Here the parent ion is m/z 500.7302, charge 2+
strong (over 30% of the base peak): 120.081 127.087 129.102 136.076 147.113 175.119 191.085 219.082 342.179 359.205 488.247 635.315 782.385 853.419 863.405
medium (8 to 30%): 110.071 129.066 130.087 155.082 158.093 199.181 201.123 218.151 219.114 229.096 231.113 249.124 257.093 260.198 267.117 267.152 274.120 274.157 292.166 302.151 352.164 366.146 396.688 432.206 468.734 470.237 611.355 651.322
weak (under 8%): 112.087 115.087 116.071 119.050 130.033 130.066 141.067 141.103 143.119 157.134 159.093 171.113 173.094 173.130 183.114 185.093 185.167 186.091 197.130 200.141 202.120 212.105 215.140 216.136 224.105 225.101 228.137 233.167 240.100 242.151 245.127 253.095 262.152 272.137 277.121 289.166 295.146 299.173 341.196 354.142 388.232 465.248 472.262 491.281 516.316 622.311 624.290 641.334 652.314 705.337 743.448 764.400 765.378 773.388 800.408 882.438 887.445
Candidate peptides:
  M[Oxidation]AFFEPSR | 99%
Mods: oxidation on M1 | Error: -2.6 ppm | Matched intensity: 53% | Cleavages seen: 7 of 7 | Observed mass: 999.446 Da | Order taken from the database: none
Labelled peaks: 635.315 y5; 120.081 immonium F; 782.385 y6; 359.205 y3; 191.085 a2; 175.119 y1; 219.082 b2; 488.247 y4; 853.419 y7; 342.179 y3-NH3; 366.146 b3; 219.114 int AF; 302.151 b3-CH4SO; 249.124 int FE-CO; 155.082 b2-CH4SO; 158.093 y1-NH3; 470.237 y4-H2O; 267.152 int FF-CO; 468.734 parent-CH4SO^2; 112.087 immonium R-NH3; 245.127 y2-NH3; 341.196 y3-H2O; 185.093 int PS; 262.152 y2; 295.146 int FF; 277.121 int FE

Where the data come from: The analysed material came from Triticum aestivum. The sample: material: protoplasts; genotype: transient expression of TaSGT1-GFP; treatment: bait TaSGT1-GFP; time: 16 h after transfection; extract: immunoprecipitation eluate. Proteolysis was carried out with trypsin. Which fragmentation method? HCD.